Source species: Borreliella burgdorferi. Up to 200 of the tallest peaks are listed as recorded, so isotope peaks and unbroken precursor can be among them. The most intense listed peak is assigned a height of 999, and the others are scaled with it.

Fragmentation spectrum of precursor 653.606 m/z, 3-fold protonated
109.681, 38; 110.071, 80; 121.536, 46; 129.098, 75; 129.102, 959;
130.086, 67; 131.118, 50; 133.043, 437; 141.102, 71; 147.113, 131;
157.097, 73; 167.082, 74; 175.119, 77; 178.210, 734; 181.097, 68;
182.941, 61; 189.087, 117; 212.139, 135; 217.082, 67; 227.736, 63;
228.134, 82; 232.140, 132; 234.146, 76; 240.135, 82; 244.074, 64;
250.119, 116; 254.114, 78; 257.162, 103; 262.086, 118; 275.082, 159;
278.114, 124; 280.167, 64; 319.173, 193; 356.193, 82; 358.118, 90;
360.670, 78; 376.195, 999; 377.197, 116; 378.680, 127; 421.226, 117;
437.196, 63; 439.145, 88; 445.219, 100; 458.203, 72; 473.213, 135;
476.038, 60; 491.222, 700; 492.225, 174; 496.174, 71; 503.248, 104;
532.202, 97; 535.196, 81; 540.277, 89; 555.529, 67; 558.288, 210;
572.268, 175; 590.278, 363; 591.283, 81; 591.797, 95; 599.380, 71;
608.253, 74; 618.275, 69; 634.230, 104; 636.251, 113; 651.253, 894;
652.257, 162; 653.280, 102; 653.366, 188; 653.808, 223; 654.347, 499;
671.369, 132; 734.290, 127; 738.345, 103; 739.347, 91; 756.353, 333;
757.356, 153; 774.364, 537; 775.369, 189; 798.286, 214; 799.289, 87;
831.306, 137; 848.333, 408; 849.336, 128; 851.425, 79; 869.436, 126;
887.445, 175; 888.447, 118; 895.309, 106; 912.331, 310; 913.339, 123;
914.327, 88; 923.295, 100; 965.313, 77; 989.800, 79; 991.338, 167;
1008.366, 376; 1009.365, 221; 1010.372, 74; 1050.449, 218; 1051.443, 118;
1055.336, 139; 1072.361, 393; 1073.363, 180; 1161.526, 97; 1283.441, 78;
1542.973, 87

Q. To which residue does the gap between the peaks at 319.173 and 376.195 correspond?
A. The residue matching the gap of 57.022 is glycine (G), residue mass 57.021.

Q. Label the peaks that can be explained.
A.
133.04,immonium C(cam)
175.12,y1
189.09,a2
217.08,b2
232.14,y2
262.09,int(NM(ox))
275.08,int(C(cam)N)
319.17,y3
376.20,y4
377.20,y4 M+1
378.68,b8-H2O 2+
458.20,int(PSIC(cam))
473.21,y5-H2O
491.22,y5
492.23,y5 M+1
503.25,b5
535.20,int(IC(cam)NM(ox))
572.27,b6-H2O
590.28,b6
591.28,b6 M+1
634.23,y6-NH3
651.25,y6
652.26,y6 M+1
734.29,y7-CH4SO
756.35,b8-H2O
757.36,b8-H2O M+1
774.36,b8
775.37,b8 M+1
798.29,y7
799.29,y7 M+1
848.33,y8-CH4SO
849.34,y8-CH4SO M+1
869.44,b9-H2O
887.45,b9
888.45,b9 M+1
895.31,y8-NH3
912.33,y8
913.34,y8 M+1
1008.37,y9-CH4SO
1009.37,y9-CH4SO M+1
1010.37,y9-CH4SO M+2
1055.34,y9-NH3
1072.36,y9
1073.36,y9 M+1
1161.53,b11

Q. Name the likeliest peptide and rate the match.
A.
1. SEKGTSPSIC(cam)NM(ox)C(cam)N(deam)GSGR (very strong)

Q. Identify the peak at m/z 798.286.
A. m/z 798.286 is due to y7, that is, the last 7 residues (MCNGSGR), charge 1+.

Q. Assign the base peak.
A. Identity of m/z 376.195: y4 - the last 4 residues (GSGR), charge 1+.

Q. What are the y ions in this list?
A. y1, y2, y3, y4, y5, y6, y7, y8 and y9.

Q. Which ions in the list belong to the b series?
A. b2, b5, b6, b8, b9 and b11.